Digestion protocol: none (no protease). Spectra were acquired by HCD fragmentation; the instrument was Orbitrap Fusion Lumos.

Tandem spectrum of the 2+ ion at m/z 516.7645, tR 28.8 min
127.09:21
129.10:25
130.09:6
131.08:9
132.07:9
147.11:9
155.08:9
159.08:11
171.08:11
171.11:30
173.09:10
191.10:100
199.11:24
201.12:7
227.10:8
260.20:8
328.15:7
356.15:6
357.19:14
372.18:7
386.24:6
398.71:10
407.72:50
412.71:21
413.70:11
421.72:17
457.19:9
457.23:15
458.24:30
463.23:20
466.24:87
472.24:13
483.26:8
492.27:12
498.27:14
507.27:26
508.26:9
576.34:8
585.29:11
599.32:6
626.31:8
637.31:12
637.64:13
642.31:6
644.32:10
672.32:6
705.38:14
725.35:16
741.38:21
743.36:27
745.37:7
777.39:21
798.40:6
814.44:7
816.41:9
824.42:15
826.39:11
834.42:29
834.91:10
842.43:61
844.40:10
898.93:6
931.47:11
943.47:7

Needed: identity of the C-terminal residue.
That is alanine (A).

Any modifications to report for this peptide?
The answer is no.

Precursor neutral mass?
1031.514 Da, where the mass equals 2 times (m/z − 1.00728).

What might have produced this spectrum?
TPEEKSAVTA (99%)

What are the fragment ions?
- 191.10: y2
- 576.34: y6
- 705.38: y7
- 834.42: y8
- 931.47: y9
- 466.24: y9++
- 199.11: b2
- 328.15: b3
- 457.19: b4
- 585.29: b5
- 672.32: b6
- 743.36: b7
- 372.18: b7++
- 842.43: b8
- 421.72: b8++
- 943.47: b9
- 472.24: b9++
- 173.09: y2-H2O
- 816.41: y8-H2O
- 457.23: y9-H2O++
- 725.35: b7-H2O
- 824.42: b8-H2O
- 412.71: b8-H2O++
- 463.23: b9-H2O++
- 171.11: a2
- 644.32: a6
- 814.44: a8
- 131.08: int(SA-CO)
- 159.08: int(SA)
- 201.12: int(VT)
- 227.10: int(PE)
- 356.15: int(PEE)
- 386.24: int(KSAV)
- 642.31: int(PEEKSA)

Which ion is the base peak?
m/z 191.10 is labelled y2, which refers to the last 2 residues (TA), charge 1+.

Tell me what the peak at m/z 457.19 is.
m/z 457.19 corresponds to b4, i.e. the first 4 residues (TPEE), charge 1+.

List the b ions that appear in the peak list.
b2, b3, b4, b5, b6, b7, b8 and b9.